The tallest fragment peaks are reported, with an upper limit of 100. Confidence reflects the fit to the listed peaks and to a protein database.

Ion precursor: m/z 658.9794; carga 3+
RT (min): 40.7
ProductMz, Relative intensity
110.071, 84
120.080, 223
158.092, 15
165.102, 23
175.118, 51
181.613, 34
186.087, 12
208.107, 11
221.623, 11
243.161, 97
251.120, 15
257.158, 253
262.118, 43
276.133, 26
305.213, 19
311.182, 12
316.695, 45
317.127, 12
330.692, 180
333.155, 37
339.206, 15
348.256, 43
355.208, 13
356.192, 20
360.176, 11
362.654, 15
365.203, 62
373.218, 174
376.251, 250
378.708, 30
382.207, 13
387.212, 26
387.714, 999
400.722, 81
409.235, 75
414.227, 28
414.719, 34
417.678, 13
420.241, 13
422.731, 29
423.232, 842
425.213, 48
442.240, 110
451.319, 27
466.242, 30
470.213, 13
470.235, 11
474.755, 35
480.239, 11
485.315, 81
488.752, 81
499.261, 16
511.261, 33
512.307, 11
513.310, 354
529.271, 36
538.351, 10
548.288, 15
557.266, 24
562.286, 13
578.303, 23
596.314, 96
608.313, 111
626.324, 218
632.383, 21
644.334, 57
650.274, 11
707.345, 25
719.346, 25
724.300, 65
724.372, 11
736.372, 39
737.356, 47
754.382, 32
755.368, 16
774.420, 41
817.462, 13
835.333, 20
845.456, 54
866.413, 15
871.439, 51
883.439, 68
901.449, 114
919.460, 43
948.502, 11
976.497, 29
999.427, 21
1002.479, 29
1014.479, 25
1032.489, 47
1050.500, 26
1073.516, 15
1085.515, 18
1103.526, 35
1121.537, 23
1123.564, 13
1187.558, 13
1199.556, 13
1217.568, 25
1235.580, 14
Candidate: [+304.2071]-AHFNAMFQPSS[+79.9663]PTR [almost certain]
Modified residues: a TMTpro tag on the N-terminus and phosphorylation on S11
Molecular formula: C78[13C]7H129N22[15N]2O26PS
Intensity explained: 72%
Cleavages seen: 10 of 13
Precursor neutral mass: 1973.916 Da
Order not shown by the fragments: P9-S11, P12-T13
Matched peaks: y(1) 175.118; y(3) 373.218; y(6) 724.300; y(6) 2+ 362.654; y(8) 999.427; b(1) 376.251; b(2) 513.310; b(2) 2+ 257.158; b(3) 2+ 330.692; b(4) 774.420; b(4) 2+ 387.714; b(5) 845.456; b(5) 2+ 423.232; b(6) 976.497; b(6) 2+ 488.752; b(7) 1123.564; b(7) 2+ 562.286; y(1)-NH3 158.092; y(3)-H2O 355.208; y(3)-NH3 356.192; y(4)-H3PO4 442.240; y(4)-H3PO4 2+ 221.623; y(5)-H3PO4 529.271; y(7)-H3PO4 754.382; y(7)-NH3 835.333; y(7)-H2O 2+ 417.678; y(8)-H3PO4 901.449; y(9)-H3PO4 1032.489; y(10)-H3PO4 1103.526; y(11)-H3PO4 1217.568; b(4)-H2O 2+ 378.708; b(5)-H2O 2+ 414.227; b(5)-NH3 2+ 414.719; b(6)-NH3 2+ 480.239; a(1) 348.256; a(2) 485.315; a(3) 632.383; a(5) 817.462; a(6) 948.502; internal-NA 186.087; internal-FN 262.118; internal-FQ 276.133; internal-NAM 317.127; internal-FNA 333.155; internal-HFNA 470.213; imm(H) 110.071; imm(F) 120.080; cleaved tag 305.213

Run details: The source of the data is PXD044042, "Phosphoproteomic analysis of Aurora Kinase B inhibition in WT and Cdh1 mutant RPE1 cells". The biological source of the sample is Homo sapiens. Recorded for this sample: strain: RPE1; material: cells; tmt mix: wild type and Cdh1 mutant, barasertib and untreated. Protease used: trypsin. Spectra were acquired by HCD fragmentation; the instrument was Orbitrap Eclipse.